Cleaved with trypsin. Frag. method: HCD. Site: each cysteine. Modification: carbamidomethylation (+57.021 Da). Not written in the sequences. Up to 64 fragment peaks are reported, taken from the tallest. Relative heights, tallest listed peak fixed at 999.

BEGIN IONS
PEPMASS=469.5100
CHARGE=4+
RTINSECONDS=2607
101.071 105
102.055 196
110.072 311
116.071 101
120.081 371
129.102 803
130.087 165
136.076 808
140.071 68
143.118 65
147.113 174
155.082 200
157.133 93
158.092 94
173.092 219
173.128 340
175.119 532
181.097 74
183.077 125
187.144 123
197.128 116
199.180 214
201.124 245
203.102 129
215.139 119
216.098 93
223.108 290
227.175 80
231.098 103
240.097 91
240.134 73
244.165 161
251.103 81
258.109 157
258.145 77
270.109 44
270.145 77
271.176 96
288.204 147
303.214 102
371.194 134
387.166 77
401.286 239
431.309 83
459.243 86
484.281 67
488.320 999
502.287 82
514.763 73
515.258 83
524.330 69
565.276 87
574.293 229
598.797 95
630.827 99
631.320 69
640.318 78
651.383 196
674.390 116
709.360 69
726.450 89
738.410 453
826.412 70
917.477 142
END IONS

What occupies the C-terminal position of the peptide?
It is lysine (K).

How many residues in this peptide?
A total of 16 residues.

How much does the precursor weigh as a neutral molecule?
Taking the proton mass 1.00728 off the m/z and then multiplying by 4 gives 1874.011 Da.

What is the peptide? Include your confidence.
TSSLLILTENENEKRK - 0.99

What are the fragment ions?
102.055,imm(E)
129.102,y1-H2O
130.087,y1-NH3
147.113,y1
258.109,b3-H2O
303.214,y2
371.194,b4-H2O
431.309,y3
459.243,y7 2+
484.281,b5-H2O
502.287,b5
514.763,y8-H2O 2+
515.258,y8-NH3 2+
565.276,y9-H2O 2+
574.293,y9 2+
630.827,y10 2+
674.390,y5
917.477,y7

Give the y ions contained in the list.
y1, y2, y3, y5, y7, y9 and y10.